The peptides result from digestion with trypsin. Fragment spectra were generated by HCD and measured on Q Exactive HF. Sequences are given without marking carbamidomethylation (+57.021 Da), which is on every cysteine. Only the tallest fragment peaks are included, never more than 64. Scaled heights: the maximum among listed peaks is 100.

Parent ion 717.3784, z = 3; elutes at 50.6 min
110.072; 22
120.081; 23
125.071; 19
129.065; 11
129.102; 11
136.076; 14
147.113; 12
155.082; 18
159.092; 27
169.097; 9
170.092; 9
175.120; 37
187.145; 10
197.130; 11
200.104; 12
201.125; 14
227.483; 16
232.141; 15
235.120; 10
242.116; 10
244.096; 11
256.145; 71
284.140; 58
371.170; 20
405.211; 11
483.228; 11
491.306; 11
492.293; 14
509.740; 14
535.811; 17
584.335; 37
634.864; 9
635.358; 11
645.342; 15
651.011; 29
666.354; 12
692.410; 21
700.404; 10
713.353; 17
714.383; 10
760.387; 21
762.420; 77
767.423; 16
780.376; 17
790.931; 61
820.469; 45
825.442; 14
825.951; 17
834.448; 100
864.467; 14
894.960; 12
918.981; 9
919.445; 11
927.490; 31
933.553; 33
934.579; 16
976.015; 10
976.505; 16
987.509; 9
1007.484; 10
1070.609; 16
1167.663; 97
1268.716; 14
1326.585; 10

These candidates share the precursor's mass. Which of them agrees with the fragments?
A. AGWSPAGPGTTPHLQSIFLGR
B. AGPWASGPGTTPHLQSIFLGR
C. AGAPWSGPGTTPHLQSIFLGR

The answer is C. b and y ion matches: 15 for A, 17 for B and 19 for C.

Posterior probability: 99%
Peak annotations:
y16^2+	834.448
y10	1167.663
y14^2+	762.420
int(PW-CO)	256.145
y15^2+	790.931
int(PW)	284.140
y7	820.469
y10^2+	584.335
y1	175.120
y8	933.553
y17^2+	927.490
y18^3+	651.011
imm W	159.092
imm F	120.081
imm H	110.072
y6	692.410
int(PWS)	371.170
int(GP)	155.082
y9^2+	535.811
y16-H2O^2+ M+1	825.951
y9	1070.609
y2	232.141
y11	1268.716
int(SI)	201.125
y16-H2O^2+	825.442
y4	492.293
b3	200.104
b2	129.065
y18^2+	976.015
int(SGP)	242.116
int(PH)	235.120
y11^2+	634.864
int(AP)	169.097
y17-NH3^2+	918.981